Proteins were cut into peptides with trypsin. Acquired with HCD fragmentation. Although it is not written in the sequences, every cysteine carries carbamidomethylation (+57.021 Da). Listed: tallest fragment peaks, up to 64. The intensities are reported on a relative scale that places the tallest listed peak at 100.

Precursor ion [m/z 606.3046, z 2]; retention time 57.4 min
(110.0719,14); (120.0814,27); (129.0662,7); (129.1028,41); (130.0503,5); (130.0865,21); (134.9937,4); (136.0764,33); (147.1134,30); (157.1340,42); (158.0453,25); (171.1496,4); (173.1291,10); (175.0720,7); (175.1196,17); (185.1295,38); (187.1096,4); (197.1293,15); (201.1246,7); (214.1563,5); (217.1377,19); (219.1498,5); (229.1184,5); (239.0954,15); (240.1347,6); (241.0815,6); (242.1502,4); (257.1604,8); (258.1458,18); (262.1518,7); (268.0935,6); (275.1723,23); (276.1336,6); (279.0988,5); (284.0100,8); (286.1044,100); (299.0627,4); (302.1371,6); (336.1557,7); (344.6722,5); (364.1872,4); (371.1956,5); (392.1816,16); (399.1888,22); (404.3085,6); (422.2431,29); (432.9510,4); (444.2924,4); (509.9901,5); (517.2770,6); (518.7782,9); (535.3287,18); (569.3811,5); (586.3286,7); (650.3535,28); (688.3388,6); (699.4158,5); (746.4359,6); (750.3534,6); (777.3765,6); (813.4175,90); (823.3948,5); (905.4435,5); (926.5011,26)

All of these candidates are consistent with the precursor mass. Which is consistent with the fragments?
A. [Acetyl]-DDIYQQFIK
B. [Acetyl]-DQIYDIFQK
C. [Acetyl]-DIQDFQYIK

B - [Acetyl]-DQIYDIFQK.

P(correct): 99%
Marked peaks: 120.08 imm F | 129.10 y1-H2O+ | 130.05 a1+ | 130.09 y1-NH3+ | 136.08 imm Y | 147.11 y1+ | 158.05 b1+ | 201.12 internal-DI-CO | 214.16 internal-QI-CO | 229.12 internal-DI | 242.15 internal-QI | 257.16 y2-H2O+ | 258.15 y2-NH3+ | 268.09 b2-H2O+ | 275.17 y2+ | 276.13 internal-FQ | 279.10 internal-YD | 286.10 b2+ | 371.20 a3+ | 392.18 internal-IYD | 399.19 b3+ | 422.24 y3+ | 518.78 y8-H2O++ | 535.33 y4+ | 650.35 y5+ | 813.42 y6+ | 926.50 y7+